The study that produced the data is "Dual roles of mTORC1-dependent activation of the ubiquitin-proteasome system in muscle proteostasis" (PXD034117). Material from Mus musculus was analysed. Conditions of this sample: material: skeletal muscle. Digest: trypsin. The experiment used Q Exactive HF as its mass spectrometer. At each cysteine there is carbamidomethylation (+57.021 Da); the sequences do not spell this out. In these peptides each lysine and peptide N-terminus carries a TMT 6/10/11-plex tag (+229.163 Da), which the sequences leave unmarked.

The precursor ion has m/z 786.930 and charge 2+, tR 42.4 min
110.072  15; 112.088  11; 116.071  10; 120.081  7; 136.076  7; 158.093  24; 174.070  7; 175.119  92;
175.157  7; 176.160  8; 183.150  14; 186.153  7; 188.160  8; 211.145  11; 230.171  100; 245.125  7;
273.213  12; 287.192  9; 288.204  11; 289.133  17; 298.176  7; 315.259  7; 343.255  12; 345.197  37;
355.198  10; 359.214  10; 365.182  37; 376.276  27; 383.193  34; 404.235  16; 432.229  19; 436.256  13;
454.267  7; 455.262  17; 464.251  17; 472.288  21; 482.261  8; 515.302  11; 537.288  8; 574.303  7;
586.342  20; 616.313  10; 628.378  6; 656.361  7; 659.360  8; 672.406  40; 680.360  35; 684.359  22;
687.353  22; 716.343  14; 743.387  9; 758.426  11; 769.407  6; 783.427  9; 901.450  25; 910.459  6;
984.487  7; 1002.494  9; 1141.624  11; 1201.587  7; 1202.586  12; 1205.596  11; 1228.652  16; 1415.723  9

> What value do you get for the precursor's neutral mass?
Multiplying (m/z − 1.00728) by 2 gives a neutral mass of 1571.845 Da.

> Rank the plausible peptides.
DSPSAVDTVPLSR
Confidence in the match: 99%
Alternatives: none

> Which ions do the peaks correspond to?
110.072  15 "none"; 112.088  11 "imm(R-NH3)"; 116.071  10 "none"; 120.081  7 "none"; 136.076  7 "none"; 158.093  24 "y1-NH3+"; 174.070  7 "none"; 175.119  92 "y1+";
175.157  7 "none"; 176.160  8 "none"; 183.150  14 "none"; 186.153  7 "none"; 188.160  8 "none"; 211.145  11 "none"; 230.171  100 "whole tag"; 245.125  7 "y2-NH3+";
273.213  12 "none"; 287.192  9 "none"; 288.204  11 "none"; 289.133  17 "none"; 298.176  7 "internal-TVP"; 315.259  7 "none"; 343.255  12 "none"; 345.197  37 "b1+";
355.198  10 "internal-PSAV"; 359.214  10 "none"; 365.182  37 "none"; 376.276  27 "none"; 383.193  34 "none"; 404.235  16 "a2+"; 432.229  19 "b2+"; 436.256  13 "none";
454.267  7 "none"; 455.262  17 "y4-NH3+"; 464.251  17 "none"; 472.288  21 "y4+"; 482.261  8 "none"; 515.302  11 "none"; 537.288  8 "none"; 574.303  7 "none";
586.342  20 "none"; 616.313  10 "b4+"; 628.378  6 "none"; 656.361  7 "none"; 659.360  8 "a5+"; 672.406  40 "y6+"; 680.360  35 "none"; 684.359  22 "none";
687.353  22 "b5+"; 716.343  14 "none"; 743.387  9 "none"; 758.426  11 "none"; 769.407  6 "none"; 783.427  9 "none"; 901.450  25 "b7+"; 910.459  6 "none";
984.487  7 "b8-H2O+"; 1002.494  9 "b8+"; 1141.624  11 "y11+"; 1201.587  7 "none"; 1202.586  12 "none"; 1205.596  11 "none"; 1228.652  16 "y12+"; 1415.723  9 "none"

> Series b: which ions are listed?
b1, b2, b4, b5, b7 and b8.